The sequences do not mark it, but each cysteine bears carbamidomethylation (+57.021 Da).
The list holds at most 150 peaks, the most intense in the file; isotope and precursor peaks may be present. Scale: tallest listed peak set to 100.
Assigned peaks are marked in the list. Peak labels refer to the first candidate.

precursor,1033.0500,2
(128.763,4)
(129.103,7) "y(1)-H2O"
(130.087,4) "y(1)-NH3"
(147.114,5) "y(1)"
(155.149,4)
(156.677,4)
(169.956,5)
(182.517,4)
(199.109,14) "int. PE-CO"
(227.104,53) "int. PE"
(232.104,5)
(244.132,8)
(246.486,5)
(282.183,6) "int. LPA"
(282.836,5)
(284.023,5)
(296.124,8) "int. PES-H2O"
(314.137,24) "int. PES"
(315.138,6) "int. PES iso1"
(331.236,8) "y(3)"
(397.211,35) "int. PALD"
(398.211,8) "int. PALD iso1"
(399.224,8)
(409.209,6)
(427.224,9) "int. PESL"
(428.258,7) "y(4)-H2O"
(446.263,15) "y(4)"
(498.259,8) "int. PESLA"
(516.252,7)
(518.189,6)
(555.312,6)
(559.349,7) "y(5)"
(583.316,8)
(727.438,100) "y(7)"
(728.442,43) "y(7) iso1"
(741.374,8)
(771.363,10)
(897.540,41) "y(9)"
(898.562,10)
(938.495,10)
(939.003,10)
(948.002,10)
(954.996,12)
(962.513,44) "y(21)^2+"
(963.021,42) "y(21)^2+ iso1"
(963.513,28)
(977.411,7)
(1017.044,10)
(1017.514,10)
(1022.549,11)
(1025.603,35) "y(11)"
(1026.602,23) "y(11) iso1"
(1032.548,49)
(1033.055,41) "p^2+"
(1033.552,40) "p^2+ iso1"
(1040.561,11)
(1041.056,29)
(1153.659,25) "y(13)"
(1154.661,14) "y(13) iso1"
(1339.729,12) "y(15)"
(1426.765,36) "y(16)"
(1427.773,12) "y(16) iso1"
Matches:
#1 (+42.01)-VPESLASGEGAGAGLPALDLAK - 99%
Modifications: acetylation on the N-terminus; Molecular formula: C90H149N23O32; Intensity explained: 70%; Cleavages seen: 11 of 21; Organism: Homo sapiens

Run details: In terms of species, the sample is from Homo sapiens. Fragmented by HCD.